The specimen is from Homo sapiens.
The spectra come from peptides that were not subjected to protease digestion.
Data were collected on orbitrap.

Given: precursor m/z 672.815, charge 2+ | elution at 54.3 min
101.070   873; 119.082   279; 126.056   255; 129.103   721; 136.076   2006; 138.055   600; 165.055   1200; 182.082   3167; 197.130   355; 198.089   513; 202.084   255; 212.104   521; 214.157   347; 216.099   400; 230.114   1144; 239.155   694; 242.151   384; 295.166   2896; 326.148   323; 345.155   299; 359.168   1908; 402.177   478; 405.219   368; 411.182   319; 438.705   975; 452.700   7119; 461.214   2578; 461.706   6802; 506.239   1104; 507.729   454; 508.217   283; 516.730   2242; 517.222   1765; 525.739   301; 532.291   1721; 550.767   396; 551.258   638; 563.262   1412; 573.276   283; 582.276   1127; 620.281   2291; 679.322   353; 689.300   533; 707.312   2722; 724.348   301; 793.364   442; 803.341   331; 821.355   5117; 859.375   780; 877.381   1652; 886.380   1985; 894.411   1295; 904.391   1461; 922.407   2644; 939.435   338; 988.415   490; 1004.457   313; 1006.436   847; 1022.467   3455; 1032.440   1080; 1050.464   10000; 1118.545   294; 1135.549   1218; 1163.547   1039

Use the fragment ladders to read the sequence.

The precursor, m/z 672.815 with charge state 2+, has neutral mass 1343.615 Da.

The b ions, taken from the N-terminus, build up from a proton (1.007):
b(n) 359.168: +358.161 = residues left unassigned
b(n) 506.239: +147.071 = F
b(n) 563.262: +57.023 = G
b(n) 620.281: +57.019 = G
b(n) 707.312: +87.031 = S
b(n) 821.355: +114.043 = N
b(n) 922.407: +101.052 = T
b(n) 1050.464: +128.057 = Q
b(n) 1163.547: +113.083 = L/I
Mass difference, last b ion to MH+ minus H2O: 163.07 = Y

From these steps alone: <gap 358.161>FGGSNTQLY. Any L could be I.

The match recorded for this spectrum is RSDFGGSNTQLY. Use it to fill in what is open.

The gap of 358.161 is RSD, calculated 358.160.
Whole peptide: calculated 1343.611 Da, measured 1343.615.

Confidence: almost certain, 99%
Fragment matches: b10 1050.464 | b9-H2O²⁺ 452.700 | b9²⁺ 461.706 | b8 821.355 | a10 1022.467 | y1 182.082 | y2 295.166 | b7 707.312 | b9 922.407 | b6 620.281 | b10-H2O²⁺ 516.730 | Y immonium 136.076 | b3 359.168 | b10-NH3²⁺ 517.222 | b9-H2O 904.391 | b5 563.262 | a9 894.411 | a11 1135.549 | internal TQ 230.114 | b11²⁺ 582.276 | b4 506.239 | b11 1163.547 | b7-H2O 689.300 | internal TQ-H2O 212.104 | internal NT-H2O 198.089 | b8-H2O²⁺ 402.177 | a8 793.364 | internal NT 216.099 | internal QL 242.151 | a7 679.322 | internal QL-CO 214.157 | b8-H2O 803.341 | b8²⁺ 411.182 | b10²⁺ 525.739 | b7-H2O²⁺ 345.155 | b11-H2O²⁺ 573.276 | internal SN 202.084